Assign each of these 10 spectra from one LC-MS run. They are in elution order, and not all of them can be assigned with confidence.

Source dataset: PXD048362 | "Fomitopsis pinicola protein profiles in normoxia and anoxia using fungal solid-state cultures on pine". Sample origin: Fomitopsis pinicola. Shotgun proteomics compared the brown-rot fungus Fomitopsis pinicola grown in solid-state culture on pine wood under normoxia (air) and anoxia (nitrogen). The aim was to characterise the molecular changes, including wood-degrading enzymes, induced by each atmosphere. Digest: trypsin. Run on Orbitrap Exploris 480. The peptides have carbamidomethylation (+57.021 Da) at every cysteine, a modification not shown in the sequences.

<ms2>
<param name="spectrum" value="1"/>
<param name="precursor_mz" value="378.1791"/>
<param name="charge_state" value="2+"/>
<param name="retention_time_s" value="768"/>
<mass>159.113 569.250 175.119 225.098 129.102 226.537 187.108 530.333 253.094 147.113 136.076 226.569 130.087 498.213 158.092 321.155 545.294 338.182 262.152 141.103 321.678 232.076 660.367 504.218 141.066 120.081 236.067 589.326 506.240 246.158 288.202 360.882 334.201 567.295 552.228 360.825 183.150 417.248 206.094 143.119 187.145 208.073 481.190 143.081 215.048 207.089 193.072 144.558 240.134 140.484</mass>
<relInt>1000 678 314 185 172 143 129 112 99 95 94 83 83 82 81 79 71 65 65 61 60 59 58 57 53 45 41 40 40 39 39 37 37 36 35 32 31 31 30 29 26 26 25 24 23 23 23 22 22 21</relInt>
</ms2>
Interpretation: unassigned

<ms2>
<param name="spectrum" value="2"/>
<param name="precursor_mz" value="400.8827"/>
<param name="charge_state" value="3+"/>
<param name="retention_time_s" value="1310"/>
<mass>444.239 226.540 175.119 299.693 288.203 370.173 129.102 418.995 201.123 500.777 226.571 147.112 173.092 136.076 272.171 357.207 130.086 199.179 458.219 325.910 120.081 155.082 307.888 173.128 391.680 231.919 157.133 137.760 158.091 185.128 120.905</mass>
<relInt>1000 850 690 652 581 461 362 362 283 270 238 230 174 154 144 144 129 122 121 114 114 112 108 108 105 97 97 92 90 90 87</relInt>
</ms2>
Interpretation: EALSSDLGRPR
Estimated confidence: highly likely
Mods: none
Calculated monoisotopic mass: 1199.6258 Da
Backbone bonds with an ion: 6 of 10
Ions assigned:
  444.239 y8++
  175.119 y1
  299.693 y5++
  500.777 y9++
  173.092 a2
  272.171 y2
  357.207 y6++
  158.091 y1-NH3

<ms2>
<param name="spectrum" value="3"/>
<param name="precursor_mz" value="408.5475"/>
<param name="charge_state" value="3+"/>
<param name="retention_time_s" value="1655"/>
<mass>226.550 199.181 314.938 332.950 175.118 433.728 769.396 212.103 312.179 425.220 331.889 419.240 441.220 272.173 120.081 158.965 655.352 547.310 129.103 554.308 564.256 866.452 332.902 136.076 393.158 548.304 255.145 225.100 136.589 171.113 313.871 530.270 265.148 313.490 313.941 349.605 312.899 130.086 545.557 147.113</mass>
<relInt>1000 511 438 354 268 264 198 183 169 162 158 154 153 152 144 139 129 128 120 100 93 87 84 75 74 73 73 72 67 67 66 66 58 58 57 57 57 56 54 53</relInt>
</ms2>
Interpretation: QGHSPGIQFPR
Estimated confidence: more likely than not
Ions assigned:
  175.118 y1
  419.240 y3
  272.173 y2
  120.081 immonium F
  564.256 b6
  393.158 b4-NH3
  255.145 y2-NH3
  136.589 y2++
  530.270 y4-NH3
Likely co-fragmented peptide: LIGAPNTLEHR [z=3] - y2 312.179, y3 441.220, y4 554.308, y5 655.352, y6 769.396, y7 866.452

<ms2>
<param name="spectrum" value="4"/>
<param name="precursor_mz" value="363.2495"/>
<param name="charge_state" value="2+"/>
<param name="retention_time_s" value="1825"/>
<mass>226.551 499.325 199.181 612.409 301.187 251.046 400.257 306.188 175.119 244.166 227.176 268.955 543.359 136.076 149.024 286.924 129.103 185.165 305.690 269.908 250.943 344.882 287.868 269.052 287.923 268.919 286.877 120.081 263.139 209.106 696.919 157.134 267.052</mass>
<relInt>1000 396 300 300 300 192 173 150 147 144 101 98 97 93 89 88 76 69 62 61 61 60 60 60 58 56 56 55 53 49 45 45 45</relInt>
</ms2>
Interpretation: ILVVGPK
Estimated confidence: highly likely
Mods: none
Calculated monoisotopic mass: 724.4847 Da
Backbone bonds with an ion: 5 of 6
Ions assigned:
  499.325 y5
  199.181 a2
  612.409 y6
  301.187 y3
  400.257 y4
  244.166 y2
  227.176 b2
  129.103 y1-H2O

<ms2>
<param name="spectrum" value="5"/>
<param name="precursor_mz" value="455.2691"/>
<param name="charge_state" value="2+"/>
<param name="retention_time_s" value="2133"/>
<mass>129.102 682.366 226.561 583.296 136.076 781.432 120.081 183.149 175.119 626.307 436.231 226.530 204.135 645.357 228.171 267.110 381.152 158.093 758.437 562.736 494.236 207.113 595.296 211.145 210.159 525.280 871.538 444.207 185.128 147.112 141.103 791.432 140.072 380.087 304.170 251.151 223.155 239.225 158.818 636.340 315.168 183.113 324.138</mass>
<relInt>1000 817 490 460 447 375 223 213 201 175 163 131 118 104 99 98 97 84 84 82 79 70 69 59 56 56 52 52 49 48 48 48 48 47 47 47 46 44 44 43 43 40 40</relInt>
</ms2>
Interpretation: KVVFGFGR
Estimated confidence: highly likely
Mods: none
Calculated monoisotopic mass: 908.5232 Da
Backbone bonds with an ion: 5 of 7
Ions assigned:
  682.366 y6
  583.296 y5
  781.432 y7
  120.081 immonium F
  175.119 y1
  436.231 y4
  228.171 b2
  158.093 y1-NH3
  211.145 b2-NH3
  210.159 b2-H2O

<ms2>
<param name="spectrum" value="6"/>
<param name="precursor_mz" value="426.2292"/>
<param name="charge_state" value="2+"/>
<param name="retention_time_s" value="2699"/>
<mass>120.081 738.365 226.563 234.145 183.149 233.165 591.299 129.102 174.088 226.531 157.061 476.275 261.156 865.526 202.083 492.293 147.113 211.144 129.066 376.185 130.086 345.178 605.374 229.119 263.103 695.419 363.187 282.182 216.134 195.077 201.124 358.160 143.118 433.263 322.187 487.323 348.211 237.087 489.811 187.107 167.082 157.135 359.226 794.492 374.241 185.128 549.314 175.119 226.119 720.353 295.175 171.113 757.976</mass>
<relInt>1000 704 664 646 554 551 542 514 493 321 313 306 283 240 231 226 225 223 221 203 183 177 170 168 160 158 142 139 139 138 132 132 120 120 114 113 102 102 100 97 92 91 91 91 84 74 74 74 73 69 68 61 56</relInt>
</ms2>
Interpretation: IFDLESK
Estimated confidence: highly likely
Mods: none
Calculated monoisotopic mass: 850.4436 Da
Backbone bonds with an ion: 6 of 6
Ions assigned:
  120.081 immonium F
  738.365 y6
  234.145 y2
  233.165 a2
  591.299 y5
  129.102 y1-H2O
  476.275 y4
  261.156 b2
  147.113 y1
  376.185 b3
  130.086 y1-NH3
  345.178 y3-H2O
  229.119 int(DL)
  263.103 int(FD)
  363.187 y3
  216.134 y2-H2O
  201.124 int(DL-CO)
  358.160 int(DLE)
  720.353 y6-H2O
Likely co-fragmented peptide: NSPLAVAHLINK [z=3] - b2 202.083, y3 374.241, y4 487.323, y6 695.419, y7 794.492, y8 865.526

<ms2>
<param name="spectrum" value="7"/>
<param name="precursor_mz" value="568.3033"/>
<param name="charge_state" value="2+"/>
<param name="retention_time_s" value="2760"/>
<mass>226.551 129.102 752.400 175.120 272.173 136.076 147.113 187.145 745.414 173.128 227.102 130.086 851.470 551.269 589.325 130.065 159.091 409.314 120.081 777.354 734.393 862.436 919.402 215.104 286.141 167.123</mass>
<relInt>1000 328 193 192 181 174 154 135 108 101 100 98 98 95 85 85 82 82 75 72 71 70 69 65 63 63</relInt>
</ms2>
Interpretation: KDFGVDDLVK
Estimated confidence: highly likely
Mods: none
Calculated monoisotopic mass: 1134.5921 Da
Backbone bonds with an ion: 4 of 9
Ions assigned:
  129.102 y1-H2O
  147.113 y1
  745.414 y7
  227.102 b2-NH3
  130.086 y1-NH3
  589.325 y5
  120.081 immonium F
  777.354 b7

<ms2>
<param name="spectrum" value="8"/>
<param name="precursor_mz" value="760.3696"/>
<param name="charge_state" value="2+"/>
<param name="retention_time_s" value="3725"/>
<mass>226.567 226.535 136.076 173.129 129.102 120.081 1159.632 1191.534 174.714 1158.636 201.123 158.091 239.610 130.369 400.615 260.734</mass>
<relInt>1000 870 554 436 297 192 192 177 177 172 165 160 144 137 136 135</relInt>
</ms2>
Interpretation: TVQCDLEDLEAVK
Estimated confidence: about even
Ions assigned:
  173.129 a2
  129.102 y1-H2O
  1191.534 y10
  201.123 b2

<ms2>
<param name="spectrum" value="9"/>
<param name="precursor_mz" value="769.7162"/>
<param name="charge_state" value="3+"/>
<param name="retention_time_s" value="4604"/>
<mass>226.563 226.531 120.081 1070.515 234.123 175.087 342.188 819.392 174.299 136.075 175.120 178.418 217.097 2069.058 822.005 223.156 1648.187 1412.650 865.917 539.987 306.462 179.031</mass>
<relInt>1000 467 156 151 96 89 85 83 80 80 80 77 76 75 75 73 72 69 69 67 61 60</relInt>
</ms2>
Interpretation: no confident match

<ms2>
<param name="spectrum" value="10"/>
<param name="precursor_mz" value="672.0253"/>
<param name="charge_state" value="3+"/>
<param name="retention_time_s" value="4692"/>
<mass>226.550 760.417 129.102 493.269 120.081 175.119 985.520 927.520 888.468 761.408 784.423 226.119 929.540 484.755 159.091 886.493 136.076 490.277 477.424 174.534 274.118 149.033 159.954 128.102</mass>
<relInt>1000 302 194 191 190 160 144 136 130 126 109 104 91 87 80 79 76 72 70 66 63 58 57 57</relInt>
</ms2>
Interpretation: IKFAFFSSTPQGGGVALMR
Estimated confidence: highly likely
Mods: none
Calculated monoisotopic mass: 2013.0506 Da
Backbone bonds with an ion: 5 of 18
Ions assigned:
  760.417 y8
  493.269 y10++
  120.081 immonium F
  175.119 y1
  985.520 y10
  888.468 y9
  484.755 y10-NH3++
  490.277 y4